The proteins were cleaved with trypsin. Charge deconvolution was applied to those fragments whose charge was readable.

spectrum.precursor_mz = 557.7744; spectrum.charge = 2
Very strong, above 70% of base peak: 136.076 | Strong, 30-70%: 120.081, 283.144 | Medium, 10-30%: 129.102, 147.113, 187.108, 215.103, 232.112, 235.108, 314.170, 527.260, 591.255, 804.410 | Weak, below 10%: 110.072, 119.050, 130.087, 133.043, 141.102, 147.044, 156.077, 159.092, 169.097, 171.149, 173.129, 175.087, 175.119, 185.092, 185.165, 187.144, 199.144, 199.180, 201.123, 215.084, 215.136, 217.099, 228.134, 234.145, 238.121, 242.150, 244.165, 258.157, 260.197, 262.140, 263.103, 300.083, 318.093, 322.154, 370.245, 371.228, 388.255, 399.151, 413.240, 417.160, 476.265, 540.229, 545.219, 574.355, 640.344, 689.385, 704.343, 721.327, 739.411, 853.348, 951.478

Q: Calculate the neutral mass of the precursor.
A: Taking the proton mass 1.00728 off the m/z and then multiplying by 2 gives 1113.534 Da.

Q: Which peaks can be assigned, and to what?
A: {"147.113": "y1", "260.197": "y2", "388.255": "y3", "244.165": "y4^2", "574.355": "y5", "689.385": "y6", "804.410": "y7", "951.478": "y8", "129.102": "y1-H2O", "130.087": "y1-NH3", "370.245": "y3-H2O", "371.228": "y3-NH3", "283.144": "a2", "169.097": "SV-H2O internal", "187.108": "SV internal", "228.134": "VQ internal", "235.108": "FD-CO internal", "242.150": "QL internal", "263.103": "FD internal", "300.083": "DDS-H2O internal", "318.093": "DDS internal", "417.160": "DDSV internal", "120.081": "imm F", "136.076": "imm Y"}

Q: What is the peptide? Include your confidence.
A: YFDDSVQLK, probability 99%

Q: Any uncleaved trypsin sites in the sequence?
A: There are none.

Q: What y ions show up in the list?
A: y1, y2, y3, y4, y5, y6, y7 and y8.